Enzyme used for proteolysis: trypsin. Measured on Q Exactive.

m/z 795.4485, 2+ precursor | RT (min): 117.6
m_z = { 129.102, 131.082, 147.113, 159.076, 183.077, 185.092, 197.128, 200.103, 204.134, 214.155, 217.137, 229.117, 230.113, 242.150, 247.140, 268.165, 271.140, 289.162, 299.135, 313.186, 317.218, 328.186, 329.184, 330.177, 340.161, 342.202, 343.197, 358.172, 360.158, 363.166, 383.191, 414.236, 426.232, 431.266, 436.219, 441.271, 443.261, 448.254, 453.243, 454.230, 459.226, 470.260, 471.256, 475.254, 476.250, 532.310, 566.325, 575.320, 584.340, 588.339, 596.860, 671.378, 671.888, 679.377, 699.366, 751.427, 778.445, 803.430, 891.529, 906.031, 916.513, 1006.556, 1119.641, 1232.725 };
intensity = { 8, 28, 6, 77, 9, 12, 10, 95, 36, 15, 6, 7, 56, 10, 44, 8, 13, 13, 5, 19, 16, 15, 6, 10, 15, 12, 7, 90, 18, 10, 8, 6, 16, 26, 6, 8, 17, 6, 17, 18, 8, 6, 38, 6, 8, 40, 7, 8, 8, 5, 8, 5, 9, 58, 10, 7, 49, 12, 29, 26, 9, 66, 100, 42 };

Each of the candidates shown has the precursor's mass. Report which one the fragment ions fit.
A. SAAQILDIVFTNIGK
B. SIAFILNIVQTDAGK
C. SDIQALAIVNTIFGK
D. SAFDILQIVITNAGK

Which one? A, SAAQILDIVFTNIGK. A count of matched b and y ions gives 17 for A, 3 for B, 6 for C and 3 for D.

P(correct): 99%
Fragment annotation: [(147.113, "y1"), (204.134, "y2"), (317.218, "y3"), (431.266, "y4"), (532.310, "y5"), (679.377, "y6"), (778.445, "y7"), (891.529, "y8"), (1006.556, "y9"), (1119.641, "y10"), (1232.725, "y11"), (159.076, "b2"), (230.113, "b3"), (358.172, "b4"), (471.256, "b5"), (584.340, "b6"), (699.366, "b7"), (129.102, "y1-H2O"), (414.236, "y4-NH3"), (671.888, "y12-H2O++"), (340.161, "b4-H2O"), (453.243, "b5-H2O"), (454.230, "b5-NH3"), (566.325, "b6-H2O"), (131.082, "a2"), (330.177, "a4"), (443.261, "a5"), (200.103, "int AQ"), (214.155, "int QI-CO"), (229.117, "int LD"), (242.150, "int QI"), (271.140, "int AAQ"), (313.186, "int AQI"), (328.186, "int DIV"), (329.184, "int TNI"), (342.202, "int ILD"), (363.166, "int FTN"), (441.271, "int LDIV"), (470.260, "int QILD"), (475.254, "int DIVF"), (476.250, "int FTNI")]